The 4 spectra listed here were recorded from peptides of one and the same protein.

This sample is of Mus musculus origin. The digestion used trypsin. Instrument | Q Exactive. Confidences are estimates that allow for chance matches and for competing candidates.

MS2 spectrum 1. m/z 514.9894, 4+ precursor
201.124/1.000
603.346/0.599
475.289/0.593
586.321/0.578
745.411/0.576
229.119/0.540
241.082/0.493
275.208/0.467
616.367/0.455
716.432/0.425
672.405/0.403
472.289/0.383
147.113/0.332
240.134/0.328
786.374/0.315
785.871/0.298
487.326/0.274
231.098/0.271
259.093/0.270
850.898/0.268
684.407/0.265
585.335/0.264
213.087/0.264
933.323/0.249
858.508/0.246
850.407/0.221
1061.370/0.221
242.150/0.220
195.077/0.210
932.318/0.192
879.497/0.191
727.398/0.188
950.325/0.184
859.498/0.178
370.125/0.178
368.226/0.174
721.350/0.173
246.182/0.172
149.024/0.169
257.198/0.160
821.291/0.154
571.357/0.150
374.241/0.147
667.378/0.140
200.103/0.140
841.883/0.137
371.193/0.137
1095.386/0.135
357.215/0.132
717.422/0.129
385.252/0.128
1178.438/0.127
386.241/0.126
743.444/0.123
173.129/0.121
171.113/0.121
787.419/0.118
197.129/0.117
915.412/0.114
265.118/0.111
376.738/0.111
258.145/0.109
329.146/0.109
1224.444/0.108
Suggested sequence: VEEEEERC(mmts)QYLQAEKK 99%
Assigned peaks: 201.124 is a2; 603.346 is y5; 475.289 is y4; 586.321 is y5-NH3; 229.119 is b2; 275.208 is y2; 716.432 is y6; 147.113 is y1; 786.374 is y12++ isotope; 785.871 is y12++; 585.335 is y5-H2O; 879.497 is y7; 721.350 is y11++; 257.198 is y2-H2O; 841.883 is y13-NH3++; 1178.438 is b9; 386.241 is y3-H2O; 329.146 is int QAE

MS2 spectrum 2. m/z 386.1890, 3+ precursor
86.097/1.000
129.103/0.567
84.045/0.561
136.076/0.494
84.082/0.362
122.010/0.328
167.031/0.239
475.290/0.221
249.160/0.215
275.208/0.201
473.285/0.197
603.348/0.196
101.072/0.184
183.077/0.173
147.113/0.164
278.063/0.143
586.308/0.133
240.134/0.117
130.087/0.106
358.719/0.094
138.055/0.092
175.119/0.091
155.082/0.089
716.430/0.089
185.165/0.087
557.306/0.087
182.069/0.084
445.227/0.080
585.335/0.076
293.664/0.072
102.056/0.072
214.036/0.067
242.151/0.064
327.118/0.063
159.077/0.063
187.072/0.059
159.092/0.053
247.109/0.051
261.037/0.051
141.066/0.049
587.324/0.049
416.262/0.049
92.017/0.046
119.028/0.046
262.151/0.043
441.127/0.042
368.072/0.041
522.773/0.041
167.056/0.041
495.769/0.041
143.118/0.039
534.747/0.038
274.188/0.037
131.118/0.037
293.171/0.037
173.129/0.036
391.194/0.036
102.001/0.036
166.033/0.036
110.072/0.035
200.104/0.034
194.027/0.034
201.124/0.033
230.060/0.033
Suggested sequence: C(mmts)QYLQAEKK 99%
Assigned peaks: 86.097 is L/I immonium; 129.103 is y1-H2O; 84.045 is E-H2O immonium; 136.076 is Y immonium; 84.082 is K-NH3 immonium; 122.010 is a1; 475.290 is y4; 275.208 is y2; 603.348 is y5; 101.072 is Q immonium; 147.113 is y1; 278.063 is b2; 130.087 is y1-NH3; 358.719 is y6++; 716.430 is y6; 585.335 is y5-H2O; 293.664 is y5-NH3++; 102.056 is E immonium; 242.151 is int LQ; 261.037 is b2-NH3; 441.127 is b3; 495.769 is y8-NH3++; 293.171 is y5-H2O++; 200.104 is int QA

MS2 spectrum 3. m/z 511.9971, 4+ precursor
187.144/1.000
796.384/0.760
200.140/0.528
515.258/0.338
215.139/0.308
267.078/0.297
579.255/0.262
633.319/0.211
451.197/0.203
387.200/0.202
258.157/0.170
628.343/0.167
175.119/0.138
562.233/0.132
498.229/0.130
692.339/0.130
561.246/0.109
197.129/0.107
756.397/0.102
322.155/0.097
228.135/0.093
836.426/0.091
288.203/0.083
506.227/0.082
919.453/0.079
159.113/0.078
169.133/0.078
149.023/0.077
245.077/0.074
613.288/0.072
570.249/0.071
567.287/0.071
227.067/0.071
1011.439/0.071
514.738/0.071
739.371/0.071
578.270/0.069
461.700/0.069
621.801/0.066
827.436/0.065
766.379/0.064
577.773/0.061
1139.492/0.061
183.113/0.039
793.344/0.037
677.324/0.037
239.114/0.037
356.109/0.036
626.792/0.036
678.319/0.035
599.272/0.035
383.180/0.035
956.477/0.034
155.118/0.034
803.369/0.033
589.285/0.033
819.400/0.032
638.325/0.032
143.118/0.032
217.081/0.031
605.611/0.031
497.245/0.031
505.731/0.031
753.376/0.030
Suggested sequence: TLEDEAKTHEAQIQEM(ox)R 99%
Assigned peaks: 187.144 is a2; 515.258 is y4-CH4SO; 215.139 is b2; 579.255 is y4; 451.197 is y3; 387.200 is y3-CH4SO; 258.157 is y2-CH4SO; 628.343 is y5-CH4SO; 175.119 is y1; 562.233 is y4-NH3; 692.339 is y5; 561.246 is y4-H2O; 197.129 is b2-H2O; 756.397 is y6-CH4SO; 322.155 is y2; 613.288 is b11++; 578.270 is b10++ isotope; 827.436 is y7-CH4SO; 577.773 is b10++; 677.324 is b12++; 956.477 is y8-CH4SO; 803.369 is y6-NH3

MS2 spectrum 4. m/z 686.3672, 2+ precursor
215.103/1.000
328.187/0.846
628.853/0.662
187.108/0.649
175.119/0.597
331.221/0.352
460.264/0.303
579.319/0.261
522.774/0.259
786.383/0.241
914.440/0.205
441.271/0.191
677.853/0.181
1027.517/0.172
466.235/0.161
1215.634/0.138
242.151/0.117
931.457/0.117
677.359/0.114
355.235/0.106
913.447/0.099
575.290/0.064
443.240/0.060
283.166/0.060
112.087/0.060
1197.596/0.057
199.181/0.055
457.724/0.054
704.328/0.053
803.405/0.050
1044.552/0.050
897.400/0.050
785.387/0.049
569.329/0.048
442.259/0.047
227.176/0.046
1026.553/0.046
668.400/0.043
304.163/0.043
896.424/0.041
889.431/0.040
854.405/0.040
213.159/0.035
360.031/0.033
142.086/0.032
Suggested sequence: DVLLQVEDERR 99%
Assigned peaks: 215.103 is b2; 328.187 is b3; 628.853 is y10++; 187.108 is a2; 175.119 is y1; 331.221 is y2; 460.264 is y3; 579.319 is y9++; 522.774 is y8++; 786.383 is y6-NH3; 914.440 is y7-NH3; 441.271 is b4; 677.853 is precursor-NH3++; 1027.517 is y8-NH3; 466.235 is y7++; 242.151 is int LQ; 931.457 is y7; 677.359 is precursor-H2O++; 355.235 is int LLQ; 913.447 is y7-H2O; 575.290 is y4; 443.240 is y3-NH3; 112.087 is R-NH3 immonium; 199.181 is int LL-CO; 457.724 is y7-NH3++; 704.328 is y5; 803.405 is y6; 1044.552 is y8; 785.387 is y6-H2O; 569.329 is b5; 442.259 is y3-H2O; 227.176 is int LL; 668.400 is b6; 213.159 is int VL

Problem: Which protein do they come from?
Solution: Myosin-9 (Myh9, Q8VDD5).